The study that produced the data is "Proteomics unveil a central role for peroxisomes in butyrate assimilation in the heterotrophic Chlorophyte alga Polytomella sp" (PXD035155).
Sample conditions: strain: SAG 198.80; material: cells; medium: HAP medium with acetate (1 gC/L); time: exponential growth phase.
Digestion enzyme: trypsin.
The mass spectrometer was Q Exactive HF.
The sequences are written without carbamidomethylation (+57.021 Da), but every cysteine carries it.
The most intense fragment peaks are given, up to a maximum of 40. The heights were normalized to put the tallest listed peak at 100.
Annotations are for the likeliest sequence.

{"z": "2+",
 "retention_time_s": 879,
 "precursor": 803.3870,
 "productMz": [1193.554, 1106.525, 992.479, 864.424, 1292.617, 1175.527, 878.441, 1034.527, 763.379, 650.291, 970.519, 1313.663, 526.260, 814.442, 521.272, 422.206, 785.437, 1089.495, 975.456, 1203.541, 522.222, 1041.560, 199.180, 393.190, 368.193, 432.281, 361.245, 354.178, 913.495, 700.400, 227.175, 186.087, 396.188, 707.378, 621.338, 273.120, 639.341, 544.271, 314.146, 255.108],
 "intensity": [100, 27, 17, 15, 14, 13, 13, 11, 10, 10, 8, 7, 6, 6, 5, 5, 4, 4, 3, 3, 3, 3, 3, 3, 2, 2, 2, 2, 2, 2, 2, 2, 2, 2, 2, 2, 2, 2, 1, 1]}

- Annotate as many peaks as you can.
    393.19 y3
  650.29 y5
  763.38 y6
  864.42 y7
  992.48 y8
  1106.53 y9
  1193.55 y10
  1292.62 y11
  314.15 b4
  975.46 y8-17
  1089.50 y9-17
  1175.53 y10-18
  396.19 b5-17
  186.09 int(AN)

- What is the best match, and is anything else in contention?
  #1 GAANVSNQTIQESMR | 99%

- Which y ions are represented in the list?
  y3, y5, y6, y7, y8, y9, y10 and y11.

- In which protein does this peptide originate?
  2-oxoglutarate dehydrogenase, mitochondrial (PPAR00522_LOCUS21743, A0A7S0YTI5, Polytomella parva), residues 104 to 118.

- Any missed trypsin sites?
  No site was missed.